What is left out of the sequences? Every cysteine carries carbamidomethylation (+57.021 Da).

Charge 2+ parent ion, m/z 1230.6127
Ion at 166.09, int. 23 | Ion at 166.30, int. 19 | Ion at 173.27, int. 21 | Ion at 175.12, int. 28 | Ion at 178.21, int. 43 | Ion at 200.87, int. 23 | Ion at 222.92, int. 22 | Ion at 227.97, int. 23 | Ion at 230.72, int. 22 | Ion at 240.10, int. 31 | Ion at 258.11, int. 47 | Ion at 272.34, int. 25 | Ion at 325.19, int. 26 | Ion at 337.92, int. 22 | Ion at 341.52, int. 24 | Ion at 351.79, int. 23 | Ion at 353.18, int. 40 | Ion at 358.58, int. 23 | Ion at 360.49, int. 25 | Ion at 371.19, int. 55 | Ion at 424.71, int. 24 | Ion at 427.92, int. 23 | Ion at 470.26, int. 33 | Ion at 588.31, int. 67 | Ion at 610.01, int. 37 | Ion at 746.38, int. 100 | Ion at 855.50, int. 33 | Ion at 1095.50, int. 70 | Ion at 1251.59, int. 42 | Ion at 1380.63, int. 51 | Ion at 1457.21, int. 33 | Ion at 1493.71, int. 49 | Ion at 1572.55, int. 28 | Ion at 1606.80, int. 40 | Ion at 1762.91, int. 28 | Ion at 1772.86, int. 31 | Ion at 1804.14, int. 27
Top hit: (+42.01)-NTLVNGGGVILEGVYADGTPNTTR
How sure: moderate, 80%
Fragment assignments:
175.12,y1+
240.10,b2-H2O+
258.11,b2+
353.18,b3-H2O+
371.19,b3+
470.26,b4+
588.31,y5+
746.38,y7+
1095.50,y10+
1251.59,y12+
1380.63,y13+
1493.71,y14+
1606.80,y15+
1762.91,y17+

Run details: Sample species: Flavobacterium johnsoniae UW101. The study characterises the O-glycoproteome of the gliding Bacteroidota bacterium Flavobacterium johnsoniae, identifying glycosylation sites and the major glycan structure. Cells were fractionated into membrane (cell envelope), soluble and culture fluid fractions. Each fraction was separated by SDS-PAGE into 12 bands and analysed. Sample details: strain: UW101; extract: SDS-PAGE gel bands, trypsin digest. Proteins were subjected to digestion with trypsin. Tandem mass spectra were obtained on Orbitrap Fusion Lumos.